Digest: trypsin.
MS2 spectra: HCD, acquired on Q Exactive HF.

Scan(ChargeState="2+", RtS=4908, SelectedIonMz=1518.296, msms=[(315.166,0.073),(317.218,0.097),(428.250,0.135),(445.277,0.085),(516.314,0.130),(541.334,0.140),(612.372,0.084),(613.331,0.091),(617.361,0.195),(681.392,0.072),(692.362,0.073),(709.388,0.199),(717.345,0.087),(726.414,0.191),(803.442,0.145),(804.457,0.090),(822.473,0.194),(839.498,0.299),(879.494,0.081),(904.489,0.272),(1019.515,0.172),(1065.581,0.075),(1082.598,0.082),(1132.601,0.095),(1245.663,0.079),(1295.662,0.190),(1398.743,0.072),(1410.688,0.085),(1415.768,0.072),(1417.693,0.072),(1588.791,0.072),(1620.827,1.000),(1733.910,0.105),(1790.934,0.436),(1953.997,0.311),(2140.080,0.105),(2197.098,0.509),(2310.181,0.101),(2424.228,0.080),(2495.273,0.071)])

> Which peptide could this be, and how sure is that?
LLTNVANIGWYGLPLDYLDTWTAQIGK (almost certain, 99%)

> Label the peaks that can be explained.
317.218	y3+
445.277	y4+
516.314	y5+
617.361	y6+
803.442	y7+
904.489	y8+
1019.515	y9+
1132.601	y10+
1295.662	y11+
1410.688	y12+
1620.827	y14+
1733.910	y15+
1790.934	y16+
1953.997	y17+
2140.080	y18+
2197.098	y19+
2310.181	y20+
2424.228	y21+
2495.273	y22+
541.334	b5+
612.372	b6+
726.414	b7+
839.498	b8+
1082.598	b10+
1245.663	b11+
1415.768	b13+
428.250	y4-NH3+
709.388	b7-NH3+
822.473	b8-NH3+
879.494	b9-NH3+
1065.581	b10-NH3+
1398.743	b13-NH3+
315.166	int TNV
717.345	int PLDYLD

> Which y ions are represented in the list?
y3, y4, y5, y6, y7, y8, y9, y10, y11, y12, y14, y15, y16, y17, y18, y19, y20, y21 and y22.